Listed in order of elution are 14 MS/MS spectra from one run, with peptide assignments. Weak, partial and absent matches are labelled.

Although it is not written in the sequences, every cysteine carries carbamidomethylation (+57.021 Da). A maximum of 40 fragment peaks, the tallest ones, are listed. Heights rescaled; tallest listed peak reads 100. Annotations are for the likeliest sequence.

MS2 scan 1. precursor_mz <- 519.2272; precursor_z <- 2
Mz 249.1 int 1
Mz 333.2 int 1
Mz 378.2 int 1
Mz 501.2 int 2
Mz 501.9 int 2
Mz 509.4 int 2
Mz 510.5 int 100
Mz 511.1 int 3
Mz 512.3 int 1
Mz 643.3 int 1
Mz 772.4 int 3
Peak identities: y6 at 772.4; b3-NH3 at 378.2; precursor-H2O++ at 510.5; precursor-NH3++ at 511.1
Possible sequences:
* QHEMSYSR	90%
Monoisotopic mass: 1036.4396 Da
Organism: Staphylococcus aureus

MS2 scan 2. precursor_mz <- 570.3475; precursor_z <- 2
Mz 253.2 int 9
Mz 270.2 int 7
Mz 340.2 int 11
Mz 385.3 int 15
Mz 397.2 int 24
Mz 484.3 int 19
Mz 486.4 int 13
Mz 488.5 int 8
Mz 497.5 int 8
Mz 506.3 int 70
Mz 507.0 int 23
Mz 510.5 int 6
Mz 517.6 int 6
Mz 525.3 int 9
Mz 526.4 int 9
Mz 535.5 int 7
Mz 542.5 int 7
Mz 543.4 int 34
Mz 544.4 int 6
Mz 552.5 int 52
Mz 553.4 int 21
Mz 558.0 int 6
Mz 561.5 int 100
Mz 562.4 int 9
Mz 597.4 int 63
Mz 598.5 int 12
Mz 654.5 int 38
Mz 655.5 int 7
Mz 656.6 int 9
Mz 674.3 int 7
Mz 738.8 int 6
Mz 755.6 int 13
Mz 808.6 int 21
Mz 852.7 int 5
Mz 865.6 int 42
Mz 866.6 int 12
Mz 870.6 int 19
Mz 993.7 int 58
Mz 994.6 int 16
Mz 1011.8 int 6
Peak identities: y5 at 486.4; y6 at 543.4; y7 at 656.6; y8 at 755.6; y9 at 870.6; b2 at 270.2; b3 at 385.3; b4 at 484.3; b5 at 597.4; b6 at 654.5; b8 at 808.6; b9 at 865.6; b10 at 993.7; b10++ at 497.5; y6-NH3 at 526.4; y9-H2O at 852.7; b2-NH3 at 253.2; precursor-H2O++ at 561.5; y6 isotope at 544.4; b5 isotope at 598.5; b6 isotope at 655.5; b9 isotope at 866.6; b10 isotope at 994.6
Possible sequences:
* IRDVIGPGGKK	99%
Monoisotopic mass: 1138.6822 Da
Organism: Staphylococcus aureus

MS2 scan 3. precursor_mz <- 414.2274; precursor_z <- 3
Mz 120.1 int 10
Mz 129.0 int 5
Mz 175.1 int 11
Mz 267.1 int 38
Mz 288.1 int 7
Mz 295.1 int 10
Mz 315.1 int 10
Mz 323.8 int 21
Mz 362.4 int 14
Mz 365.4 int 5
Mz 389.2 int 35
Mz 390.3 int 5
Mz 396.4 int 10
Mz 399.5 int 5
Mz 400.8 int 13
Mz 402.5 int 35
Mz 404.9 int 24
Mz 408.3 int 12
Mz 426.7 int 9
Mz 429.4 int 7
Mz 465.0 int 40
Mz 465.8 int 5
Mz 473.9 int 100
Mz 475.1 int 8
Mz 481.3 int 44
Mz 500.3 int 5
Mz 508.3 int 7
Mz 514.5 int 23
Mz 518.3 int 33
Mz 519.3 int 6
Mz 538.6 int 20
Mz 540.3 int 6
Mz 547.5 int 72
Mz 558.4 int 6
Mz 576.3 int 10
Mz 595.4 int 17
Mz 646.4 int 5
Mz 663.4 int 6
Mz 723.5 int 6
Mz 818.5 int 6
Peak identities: y1 at 175.1; y2 at 288.1; y3 at 389.2; y4 at 518.3; y5 at 646.4; y5++ at 323.8; y7 at 818.5; y8++ at 473.9; y9++ at 547.5; y9+++ at 365.4; b2 at 295.1; b5 at 595.4; b6 at 723.5; b6++ at 362.4; b7++ at 426.7; y4-H2O at 500.3; y7-H2O++ at 400.8; a2 at 267.1; precursor-H2O+++ at 408.3; imm F at 120.1; y3 isotope at 390.3; y4 isotope at 519.3
Possible sequences:
* FFKGDKETLR	99%
Monoisotopic mass: 1239.6612 Da
Organism: Staphylococcus aureus

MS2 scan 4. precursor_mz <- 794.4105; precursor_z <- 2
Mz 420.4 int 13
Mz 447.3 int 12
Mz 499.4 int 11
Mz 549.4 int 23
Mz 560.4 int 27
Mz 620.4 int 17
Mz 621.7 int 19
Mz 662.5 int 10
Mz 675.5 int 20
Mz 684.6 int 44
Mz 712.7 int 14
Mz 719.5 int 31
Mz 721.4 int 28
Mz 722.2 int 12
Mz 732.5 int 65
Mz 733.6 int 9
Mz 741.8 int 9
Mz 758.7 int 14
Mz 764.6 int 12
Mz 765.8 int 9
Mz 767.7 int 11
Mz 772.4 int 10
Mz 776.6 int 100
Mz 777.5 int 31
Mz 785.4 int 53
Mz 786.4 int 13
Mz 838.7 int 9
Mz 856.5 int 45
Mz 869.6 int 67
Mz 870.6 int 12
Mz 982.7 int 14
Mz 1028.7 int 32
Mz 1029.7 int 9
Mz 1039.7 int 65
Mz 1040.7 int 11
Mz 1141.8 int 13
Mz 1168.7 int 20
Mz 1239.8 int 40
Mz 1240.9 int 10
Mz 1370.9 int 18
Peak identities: y4 at 447.3; y5 at 560.4; y6 at 675.5; y7 at 732.5; y8 at 869.6; y9 at 982.7; y10 at 1039.7; y11 at 1168.7; y12 at 1239.8; y12++ at 620.4; y13++ at 684.6; b4 at 420.4; b5 at 549.4; b7 at 719.5; b8 at 856.5; b10 at 1028.7; b11 at 1141.8; b13 at 1370.9; precursor-H2O++ at 785.4; y7 isotope at 733.6; y8 isotope at 870.6; b10 isotope at 1029.7; y10 isotope at 1040.7; y12 isotope at 1240.9
Possible sequences:
* GYKAEGLHGDITQAK	99%
Monoisotopic mass: 1586.8053 Da
Organism: Staphylococcus aureus

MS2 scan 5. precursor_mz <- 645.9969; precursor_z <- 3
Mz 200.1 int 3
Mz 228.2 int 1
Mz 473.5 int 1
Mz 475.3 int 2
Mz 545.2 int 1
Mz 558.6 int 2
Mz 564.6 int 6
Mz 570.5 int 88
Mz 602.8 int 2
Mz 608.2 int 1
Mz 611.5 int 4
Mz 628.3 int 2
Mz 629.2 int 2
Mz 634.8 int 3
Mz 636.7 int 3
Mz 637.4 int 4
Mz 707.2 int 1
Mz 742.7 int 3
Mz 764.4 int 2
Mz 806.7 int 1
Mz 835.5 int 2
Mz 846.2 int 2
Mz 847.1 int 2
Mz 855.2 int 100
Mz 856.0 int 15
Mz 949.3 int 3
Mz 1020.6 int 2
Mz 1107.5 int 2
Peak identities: y12++ at 742.7; y14++ at 855.2; y14+++ at 570.5; a2 at 200.1
Possible sequences:
* NIPQAHQSLTNKEWNR	90%
Monoisotopic mass: 1934.9711 Da
Organism: Staphylococcus aureus

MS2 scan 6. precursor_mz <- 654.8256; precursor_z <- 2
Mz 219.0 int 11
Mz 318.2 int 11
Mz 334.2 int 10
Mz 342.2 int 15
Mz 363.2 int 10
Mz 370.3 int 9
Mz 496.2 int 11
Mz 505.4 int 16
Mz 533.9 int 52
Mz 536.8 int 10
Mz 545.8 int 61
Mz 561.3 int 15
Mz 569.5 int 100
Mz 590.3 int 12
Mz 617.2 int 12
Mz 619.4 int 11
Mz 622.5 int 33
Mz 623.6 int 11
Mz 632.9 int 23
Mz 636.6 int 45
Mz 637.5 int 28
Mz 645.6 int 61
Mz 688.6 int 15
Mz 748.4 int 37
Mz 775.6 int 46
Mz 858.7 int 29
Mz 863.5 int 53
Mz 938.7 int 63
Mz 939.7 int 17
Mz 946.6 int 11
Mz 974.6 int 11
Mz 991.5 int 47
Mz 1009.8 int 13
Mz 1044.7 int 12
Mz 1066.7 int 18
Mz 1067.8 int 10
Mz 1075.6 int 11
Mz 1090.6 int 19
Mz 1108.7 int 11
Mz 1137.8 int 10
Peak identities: y3 at 363.2; y5 at 590.3; y7 at 748.4; y8 at 863.5; y9 at 991.5; y10 at 1090.6; y10++ at 545.8; y11++ at 619.4; b2 at 219.0; b3 at 318.2; b5 at 561.3; b9 at 946.6; b10 at 1075.6; y10-H2O++ at 536.8; precursor-H2O++ at 645.6
Possible sequences:
* AFVQDGTNIESK	99%
Monoisotopic mass: 1307.6357 Da
Organism: Staphylococcus aureus

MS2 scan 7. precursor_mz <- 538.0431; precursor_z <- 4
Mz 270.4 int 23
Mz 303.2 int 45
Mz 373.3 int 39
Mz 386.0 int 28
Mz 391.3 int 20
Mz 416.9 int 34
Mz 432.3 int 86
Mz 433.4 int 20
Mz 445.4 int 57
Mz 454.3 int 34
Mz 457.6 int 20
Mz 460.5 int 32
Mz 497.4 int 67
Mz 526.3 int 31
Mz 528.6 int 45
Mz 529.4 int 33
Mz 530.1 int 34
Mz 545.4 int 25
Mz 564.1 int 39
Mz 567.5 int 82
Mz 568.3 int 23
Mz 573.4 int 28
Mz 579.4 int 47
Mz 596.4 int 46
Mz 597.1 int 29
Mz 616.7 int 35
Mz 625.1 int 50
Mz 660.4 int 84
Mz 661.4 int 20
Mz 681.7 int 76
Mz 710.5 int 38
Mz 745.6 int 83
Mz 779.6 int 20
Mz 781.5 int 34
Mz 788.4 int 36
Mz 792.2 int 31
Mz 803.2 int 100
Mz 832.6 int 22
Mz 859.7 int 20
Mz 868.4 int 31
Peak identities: y2 at 303.2; y3 at 432.3; y4 at 545.4; y5 at 660.4; y6 at 788.4; y11+++ at 457.6; y13++ at 792.2; b4 at 454.3; b5 at 567.5; b7 at 779.6; b10++ at 596.4; b11++ at 625.1; b12++ at 681.7; b13++ at 745.6; b14++ at 803.2; b15++ at 859.7; b15+++ at 573.4; y3 isotope at 433.4; b5 isotope at 568.3; y5 isotope at 661.4
Possible sequences:
* SLRPLPDKFHGLQDIEQR	99%
Monoisotopic mass: 2148.1440 Da

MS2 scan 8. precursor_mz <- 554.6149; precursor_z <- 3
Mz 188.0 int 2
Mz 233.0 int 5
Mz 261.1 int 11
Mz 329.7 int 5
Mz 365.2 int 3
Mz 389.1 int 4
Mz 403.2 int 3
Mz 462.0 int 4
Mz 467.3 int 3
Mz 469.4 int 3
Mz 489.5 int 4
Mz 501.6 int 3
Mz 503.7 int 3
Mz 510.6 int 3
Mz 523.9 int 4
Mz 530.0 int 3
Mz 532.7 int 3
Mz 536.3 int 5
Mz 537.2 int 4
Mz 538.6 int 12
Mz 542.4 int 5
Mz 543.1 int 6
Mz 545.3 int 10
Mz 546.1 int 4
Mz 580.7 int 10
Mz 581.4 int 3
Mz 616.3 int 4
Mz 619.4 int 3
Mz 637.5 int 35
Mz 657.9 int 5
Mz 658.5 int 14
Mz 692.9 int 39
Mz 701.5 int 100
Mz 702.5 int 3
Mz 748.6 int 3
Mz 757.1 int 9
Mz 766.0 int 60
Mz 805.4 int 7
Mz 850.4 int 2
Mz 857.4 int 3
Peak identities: y6 at 658.5; y6++ at 329.7; y7 at 805.4; y7++ at 403.2; y8++ at 467.3; y9++ at 523.9; y10++ at 580.7; y12++ at 701.5; y13++ at 766.0; b2 at 261.1; b3 at 389.1; b5 at 616.3; b7 at 857.4; y13-H2O++ at 757.1; a2 at 233.0; y11++ or b11++ at 637.5
Possible sequences:
* MEQINIQFPDGNKK	99%
Monoisotopic mass: 1660.8243 Da
Organism: Staphylococcus aureus

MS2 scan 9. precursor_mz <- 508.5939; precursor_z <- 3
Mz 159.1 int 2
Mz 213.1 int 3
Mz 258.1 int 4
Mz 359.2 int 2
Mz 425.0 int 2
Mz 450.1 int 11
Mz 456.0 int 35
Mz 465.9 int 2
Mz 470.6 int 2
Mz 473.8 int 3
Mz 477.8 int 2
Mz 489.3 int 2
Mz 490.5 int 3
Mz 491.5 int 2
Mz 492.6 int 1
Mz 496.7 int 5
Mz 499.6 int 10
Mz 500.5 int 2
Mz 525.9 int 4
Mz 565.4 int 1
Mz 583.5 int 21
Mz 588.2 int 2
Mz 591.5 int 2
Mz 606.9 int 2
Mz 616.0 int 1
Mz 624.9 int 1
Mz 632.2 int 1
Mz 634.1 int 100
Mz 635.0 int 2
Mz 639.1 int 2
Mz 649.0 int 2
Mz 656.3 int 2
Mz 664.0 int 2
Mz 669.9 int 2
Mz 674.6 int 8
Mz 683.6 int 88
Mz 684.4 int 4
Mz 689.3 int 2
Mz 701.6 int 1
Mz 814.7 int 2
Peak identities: y9++ at 525.9; y10++ at 583.5; y11++ at 634.1; y12++ at 683.6; y12+++ at 456.0; b2 at 159.1; b3 at 258.1; b4 at 359.2; y12-H2O+++ at 450.1
Possible sequences:
* SAVTDSDGIIKFDR	90%
Monoisotopic mass: 1522.7627 Da
Organism: Staphylococcus aureus

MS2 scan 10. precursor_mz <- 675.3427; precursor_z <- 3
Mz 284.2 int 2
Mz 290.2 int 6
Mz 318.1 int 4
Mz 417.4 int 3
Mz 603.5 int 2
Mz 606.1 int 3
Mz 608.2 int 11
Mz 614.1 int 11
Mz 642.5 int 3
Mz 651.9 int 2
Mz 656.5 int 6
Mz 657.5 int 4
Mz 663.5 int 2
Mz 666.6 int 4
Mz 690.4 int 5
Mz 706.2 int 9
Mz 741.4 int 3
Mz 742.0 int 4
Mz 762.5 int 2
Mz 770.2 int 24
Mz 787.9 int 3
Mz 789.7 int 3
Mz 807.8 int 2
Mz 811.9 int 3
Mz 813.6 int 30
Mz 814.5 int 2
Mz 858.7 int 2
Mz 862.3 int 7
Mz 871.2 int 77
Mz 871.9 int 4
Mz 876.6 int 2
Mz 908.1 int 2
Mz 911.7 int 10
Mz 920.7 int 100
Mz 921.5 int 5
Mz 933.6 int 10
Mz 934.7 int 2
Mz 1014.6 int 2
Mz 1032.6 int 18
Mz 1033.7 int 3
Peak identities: y2 at 290.2; y10++ at 606.1; y11++ at 656.5; y12++ at 706.2; y13++ at 741.4; y14++ at 770.2; y15++ at 813.6; y16++ at 871.2; y17++ at 920.7; b3 at 284.2; y17-H2O++ at 911.7; y17-H2O+++ at 608.2; y17+++ or b7 at 614.1
Possible sequences:
* ALVDSGAVTDAYIQAMKDR	99%
Monoisotopic mass: 2023.0044 Da
Organism: Staphylococcus aureus

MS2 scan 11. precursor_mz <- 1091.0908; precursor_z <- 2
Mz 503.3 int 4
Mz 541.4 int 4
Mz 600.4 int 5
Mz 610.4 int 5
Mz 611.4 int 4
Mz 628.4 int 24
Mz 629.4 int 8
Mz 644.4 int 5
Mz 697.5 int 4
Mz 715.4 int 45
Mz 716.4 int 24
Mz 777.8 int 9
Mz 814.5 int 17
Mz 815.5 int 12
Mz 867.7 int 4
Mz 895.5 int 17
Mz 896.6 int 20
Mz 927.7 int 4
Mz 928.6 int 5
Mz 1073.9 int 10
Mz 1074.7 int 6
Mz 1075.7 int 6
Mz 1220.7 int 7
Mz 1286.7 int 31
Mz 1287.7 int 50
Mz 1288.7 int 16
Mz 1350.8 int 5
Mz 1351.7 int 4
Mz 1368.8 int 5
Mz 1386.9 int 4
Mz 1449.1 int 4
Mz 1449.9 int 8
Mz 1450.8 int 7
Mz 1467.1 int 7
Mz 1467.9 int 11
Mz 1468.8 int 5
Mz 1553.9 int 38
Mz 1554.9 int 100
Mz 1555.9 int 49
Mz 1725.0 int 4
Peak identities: y9 at 1075.7; y11 at 1286.7; y14 at 1553.9; y14++ at 777.8; b6 at 628.4; b9 at 895.5; b6-H2O at 610.4; a6 at 600.4; a7 at 697.5; a9 at 867.7; b6 isotope at 629.4
Possible sequences:
* SKELGIPGIPNICESVQIAR	60%

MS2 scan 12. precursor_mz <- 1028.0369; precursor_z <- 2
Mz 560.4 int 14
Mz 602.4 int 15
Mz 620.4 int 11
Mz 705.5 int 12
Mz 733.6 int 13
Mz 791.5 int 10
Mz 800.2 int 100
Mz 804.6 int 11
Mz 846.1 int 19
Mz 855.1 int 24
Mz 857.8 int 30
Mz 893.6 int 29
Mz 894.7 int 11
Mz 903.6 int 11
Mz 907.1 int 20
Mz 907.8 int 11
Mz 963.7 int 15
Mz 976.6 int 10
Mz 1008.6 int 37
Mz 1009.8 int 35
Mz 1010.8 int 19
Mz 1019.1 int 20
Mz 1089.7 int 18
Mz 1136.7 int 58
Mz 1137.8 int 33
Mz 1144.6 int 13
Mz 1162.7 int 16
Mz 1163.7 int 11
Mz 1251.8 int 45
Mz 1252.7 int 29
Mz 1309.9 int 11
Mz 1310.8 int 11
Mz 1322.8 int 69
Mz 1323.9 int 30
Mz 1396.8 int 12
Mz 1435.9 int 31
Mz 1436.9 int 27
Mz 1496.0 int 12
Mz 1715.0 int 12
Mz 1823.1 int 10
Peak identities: y5 at 560.4; y8 at 893.6; y9 at 1008.6; y10 at 1136.7; y11 at 1251.8; y12 at 1322.8; y13 at 1435.9; y14++ at 800.2; y15++ at 857.8; y16++ at 907.1; y17++ at 963.7; b5 at 620.4; b6 at 733.6; b7 at 804.6; b10 at 1162.7; b11 at 1309.9; b12 at 1396.8; b15++ at 855.1; b5-H2O at 602.4; b10-H2O at 1144.6; a6 at 705.5; precursor-H2O++ at 1019.1; y8 isotope at 894.7; y10 isotope at 1137.8; b10 isotope at 1163.7; y11 isotope at 1252.7; b11 isotope at 1310.8; y12 isotope at 1323.9; y13 isotope at 1436.9
Possible sequences:
* ELVDYLADKDFSVNVISK	99%
Monoisotopic mass: 2054.0572 Da
Organism: Staphylococcus aureus

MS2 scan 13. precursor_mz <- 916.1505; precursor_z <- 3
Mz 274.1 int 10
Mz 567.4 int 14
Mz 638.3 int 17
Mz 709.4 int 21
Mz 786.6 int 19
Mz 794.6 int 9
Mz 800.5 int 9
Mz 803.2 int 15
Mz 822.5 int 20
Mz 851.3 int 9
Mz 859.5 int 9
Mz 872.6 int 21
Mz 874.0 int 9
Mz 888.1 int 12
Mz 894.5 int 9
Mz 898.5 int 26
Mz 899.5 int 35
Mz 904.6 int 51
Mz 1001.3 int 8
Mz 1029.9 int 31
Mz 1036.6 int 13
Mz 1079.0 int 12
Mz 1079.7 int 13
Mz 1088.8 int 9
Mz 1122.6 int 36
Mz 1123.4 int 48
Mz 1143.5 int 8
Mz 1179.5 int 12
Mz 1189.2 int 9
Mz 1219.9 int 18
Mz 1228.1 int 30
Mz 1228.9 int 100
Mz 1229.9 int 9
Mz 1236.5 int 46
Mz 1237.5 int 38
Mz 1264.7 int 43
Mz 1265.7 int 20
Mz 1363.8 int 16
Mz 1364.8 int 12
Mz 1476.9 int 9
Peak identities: y2 at 274.1; y15++ at 851.3; y18++ at 1029.9; y19++ at 1079.0; y22++ at 1236.5; b16++ at 888.1; y16-H2O++ at 898.5; b7-H2O at 800.5; y21+++ or y14++ at 786.6; y20++ or b20++ at 1122.6; y21++ or b21++ at 1179.5; b22-H2O++ or y22-NH3++ at 1228.1
Possible sequences:
* QFNISVEDIKNTLGNTDIIKNDVR	90%
Monoisotopic mass: 2745.4297 Da
Organism: Staphylococcus aureus

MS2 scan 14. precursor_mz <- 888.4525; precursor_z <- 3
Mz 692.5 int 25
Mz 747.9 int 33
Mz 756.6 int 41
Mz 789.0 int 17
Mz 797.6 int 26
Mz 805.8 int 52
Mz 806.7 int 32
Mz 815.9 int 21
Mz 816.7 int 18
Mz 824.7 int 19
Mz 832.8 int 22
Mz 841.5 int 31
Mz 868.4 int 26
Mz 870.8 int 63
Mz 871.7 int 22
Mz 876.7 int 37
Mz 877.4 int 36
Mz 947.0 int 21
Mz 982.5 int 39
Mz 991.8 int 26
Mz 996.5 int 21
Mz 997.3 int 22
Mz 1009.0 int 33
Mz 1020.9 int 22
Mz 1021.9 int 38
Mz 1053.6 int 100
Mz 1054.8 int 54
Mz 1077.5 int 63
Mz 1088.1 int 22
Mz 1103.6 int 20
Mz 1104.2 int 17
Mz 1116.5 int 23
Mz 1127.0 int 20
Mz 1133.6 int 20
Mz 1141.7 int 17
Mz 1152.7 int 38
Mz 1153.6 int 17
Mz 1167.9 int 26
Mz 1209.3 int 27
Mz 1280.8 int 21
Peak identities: y7 at 868.4; y8 at 982.5; y9 at 1053.6; y10 at 1152.7; y11 at 1280.8; y16++ at 947.0; y17++ at 996.5; y19++ at 1103.6; y20++ at 1167.9; b10 at 1141.7; b12++ at 692.5; b13++ at 756.6; b14++ at 805.8; b15++ at 841.5; b17++ at 991.8; b20++ at 1127.0; y9 isotope at 1054.8; y10 isotope at 1153.6
Possible sequences:
* SNQQDVVKELNQQVANWTVAYTK	99%
Monoisotopic mass: 2662.3351 Da
Organism: Staphylococcus aureus

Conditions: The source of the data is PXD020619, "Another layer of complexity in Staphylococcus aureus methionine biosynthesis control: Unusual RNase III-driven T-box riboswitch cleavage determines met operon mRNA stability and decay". The sample comes from Staphylococcus aureus subsp. aureus str. Newman. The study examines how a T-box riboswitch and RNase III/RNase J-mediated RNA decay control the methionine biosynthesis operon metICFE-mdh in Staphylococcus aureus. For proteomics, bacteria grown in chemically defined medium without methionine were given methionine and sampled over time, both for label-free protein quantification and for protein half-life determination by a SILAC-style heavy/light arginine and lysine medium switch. The digesting enzyme was trypsin. The data were collected using CID fragmentation. Fragment m/z values are accurate only to about 0.5.